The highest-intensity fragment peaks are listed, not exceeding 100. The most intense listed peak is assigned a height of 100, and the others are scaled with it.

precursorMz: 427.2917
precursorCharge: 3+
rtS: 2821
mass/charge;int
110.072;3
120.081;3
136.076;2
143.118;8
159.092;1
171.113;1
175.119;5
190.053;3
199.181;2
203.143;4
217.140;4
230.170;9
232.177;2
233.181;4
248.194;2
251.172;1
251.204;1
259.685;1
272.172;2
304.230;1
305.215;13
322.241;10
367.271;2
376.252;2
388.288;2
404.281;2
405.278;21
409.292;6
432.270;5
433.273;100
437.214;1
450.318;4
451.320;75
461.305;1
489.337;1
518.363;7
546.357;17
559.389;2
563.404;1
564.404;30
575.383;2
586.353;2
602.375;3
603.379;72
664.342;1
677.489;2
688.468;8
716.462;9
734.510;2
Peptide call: (+304.21)-ALGGLLK(+304.21)
Confidence: less likely, 30%
Runners-up: (+304.21)-ALGGILK(+304.21) (less likely, 30%); (+304.21)-AIGGIIK(+304.21) (less likely, 30%)
Observed mass: 1278.853 Da
Fragment assignments (top candidate): LG-28 internal (143.118) | LG internal (171.113) | cleaved tag (305.215) | b1 (376.252) | y1 (451.320) | b2 (489.337) | a3 (518.363) | b3 (546.357) | y2 (564.404) | a4 (575.383) | b4 (603.379) | y3 (677.489) | a5 (688.468) | b5 (716.462) | y4 (734.510)

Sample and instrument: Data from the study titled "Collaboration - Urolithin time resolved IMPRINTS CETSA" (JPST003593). This sample is of Homo sapiens origin. Time-resolved IMPRINTS-CETSA was used to profile changes in protein thermal stability and abundance in HEK293 cells treated with urolithin. Cells from three biological replicates treated with DMSO or urolithin for 30 min, 2 h, 6 h and 12 h were heated and multiplexed with TMT16 labels, and each multiplex was fractionated before LC-MS. Experimental condition: strain: HEK293; material: cells; fraction: 18. Digestion protease: trypsin. For these measurements the instrument was Q Exactive and fragmentation was done by HCD.